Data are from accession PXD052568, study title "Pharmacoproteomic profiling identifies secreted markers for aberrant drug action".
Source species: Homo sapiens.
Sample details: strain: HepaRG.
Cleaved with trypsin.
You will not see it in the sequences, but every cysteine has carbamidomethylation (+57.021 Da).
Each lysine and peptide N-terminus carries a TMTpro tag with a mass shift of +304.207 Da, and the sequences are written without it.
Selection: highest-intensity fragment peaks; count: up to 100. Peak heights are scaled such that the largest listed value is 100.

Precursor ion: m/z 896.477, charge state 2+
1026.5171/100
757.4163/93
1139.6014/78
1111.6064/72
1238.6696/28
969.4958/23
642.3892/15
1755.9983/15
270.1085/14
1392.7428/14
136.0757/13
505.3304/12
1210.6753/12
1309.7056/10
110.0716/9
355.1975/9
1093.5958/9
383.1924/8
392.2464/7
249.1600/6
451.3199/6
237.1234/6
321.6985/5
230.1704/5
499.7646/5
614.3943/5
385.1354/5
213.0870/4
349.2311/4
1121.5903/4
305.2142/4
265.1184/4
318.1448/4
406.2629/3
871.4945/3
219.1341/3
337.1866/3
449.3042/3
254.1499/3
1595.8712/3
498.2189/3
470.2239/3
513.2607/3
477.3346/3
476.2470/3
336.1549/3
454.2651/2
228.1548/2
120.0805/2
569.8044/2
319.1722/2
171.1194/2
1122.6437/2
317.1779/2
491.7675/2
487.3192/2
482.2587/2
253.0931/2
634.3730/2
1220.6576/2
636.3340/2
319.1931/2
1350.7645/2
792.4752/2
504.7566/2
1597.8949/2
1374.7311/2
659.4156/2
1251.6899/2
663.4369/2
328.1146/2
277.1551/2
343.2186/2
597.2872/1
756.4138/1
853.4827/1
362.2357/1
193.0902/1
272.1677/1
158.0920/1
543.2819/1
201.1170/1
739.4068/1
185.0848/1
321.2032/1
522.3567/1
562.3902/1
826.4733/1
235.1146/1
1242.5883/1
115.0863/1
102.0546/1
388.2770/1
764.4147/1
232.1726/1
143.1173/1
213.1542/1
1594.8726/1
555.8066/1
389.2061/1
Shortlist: {"SLHDPDGLVATYIS": "very high"}
Mods: only the fixed ones | Formula: C74[13C]7H127N17[15N]2O26 | Calculated mass: 1790.9375 Da | Bond coverage: 10 of 13 | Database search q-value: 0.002 | Taxon: Homo sapiens | Measured neutral mass: 1790.939 Da | Termini: one end was not made by the enzyme | Order not shown by the fragments: P5-D6, T11-Y12, I13-S14
Interpreted peaks: {"imm H": 110.07, "imm Y": 136.08, "internal DP": 213.09, "y2": 219.13, "internal TY-CO": 237.12, "internal YI-CO": 249.16, "internal HD": 253.09, "internal TY": 265.12, "internal PDG": 270.11, "internal YI": 277.16, "tag ion": 305.21, "internal ATY-H2O": 318.14, "internal DPD": 328.11, "internal ATY": 336.15, "internal PDGL": 383.19, "internal DPDG": 385.14, "b1": 392.25, "a2": 477.33, "internal PDGLV": 482.26, "b2-H2O": 487.32, "b7-H2O²⁺": 504.76, "b2": 505.33, "a3": 614.39, "b3": 642.39, "b4-H2O": 739.41, "b4": 757.42, "b6": 969.50, "b7": 1026.52, "a8": 1111.61, "b8-H2O": 1121.59, "b8": 1139.60, "a9": 1210.68, "b9-H2O": 1220.66, "b9": 1238.67, "b10": 1309.71, "b11-H2O": 1392.74}